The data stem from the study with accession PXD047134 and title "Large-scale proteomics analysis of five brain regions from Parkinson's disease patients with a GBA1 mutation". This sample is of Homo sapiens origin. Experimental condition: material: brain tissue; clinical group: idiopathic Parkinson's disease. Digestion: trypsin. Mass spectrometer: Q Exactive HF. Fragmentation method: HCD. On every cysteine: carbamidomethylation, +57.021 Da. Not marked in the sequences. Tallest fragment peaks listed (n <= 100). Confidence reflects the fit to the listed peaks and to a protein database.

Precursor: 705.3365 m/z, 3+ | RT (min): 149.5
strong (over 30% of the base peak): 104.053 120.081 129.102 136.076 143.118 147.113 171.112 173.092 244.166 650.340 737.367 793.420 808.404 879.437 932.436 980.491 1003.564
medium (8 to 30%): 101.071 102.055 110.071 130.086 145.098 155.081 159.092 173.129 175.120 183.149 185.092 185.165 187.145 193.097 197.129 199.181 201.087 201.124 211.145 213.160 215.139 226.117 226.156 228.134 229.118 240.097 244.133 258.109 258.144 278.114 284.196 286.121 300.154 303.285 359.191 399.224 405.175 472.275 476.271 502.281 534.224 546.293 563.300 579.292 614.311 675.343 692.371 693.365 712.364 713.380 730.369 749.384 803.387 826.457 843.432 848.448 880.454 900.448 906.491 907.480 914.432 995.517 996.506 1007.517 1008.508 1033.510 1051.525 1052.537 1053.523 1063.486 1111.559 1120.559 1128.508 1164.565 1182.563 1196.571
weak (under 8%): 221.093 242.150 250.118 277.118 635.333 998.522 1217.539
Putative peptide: VALDFEQEMATAASSSSLEK 0.99
Modifications: none; Matched intensity: 54%; Observed mass: 2112.988 Da; Specificity: one end was not made by the enzyme; Stretches of unproven order: V1-A2, S17-E19
Fragment annotation: 147.113 is y1, 476.271 is y4, 563.300 is y5, 650.340 is y6, 737.367 is y7, 808.404 is y8, 879.437 is y9, 980.491 is y10, 1051.525 is y11, 1182.563 is y12, 171.112 is b2, 284.196 is b3, 399.224 is b4, 546.293 is b5, 675.343 is b6, 803.387 is b7, 932.436 is b8, 1063.486 is b9, 129.102 is y1-H2O, 130.086 is y1-NH3, 258.144 is y2-H2O, 1033.510 is y11-H2O, 1164.565 is y12-H2O, 914.432 is b8-H2O, 1217.539 is b11-H2O, 143.118 is a2, 145.098 is int AT-CO, 155.081 is int AT-H2O, 173.092 is int AT, 173.129 is int SL-CO, 201.124 is int SL, 229.118 is int LD, 240.097 is int EQ-H2O, 258.109 is int EQ, 277.118 is int FE, 300.154 is int ALD, 405.175 is int FEQ, 101.071 is imm(Q), 102.055 is imm(E), 104.053 is imm(M), 120.081 is imm(F), 1052.537 is y11 M+1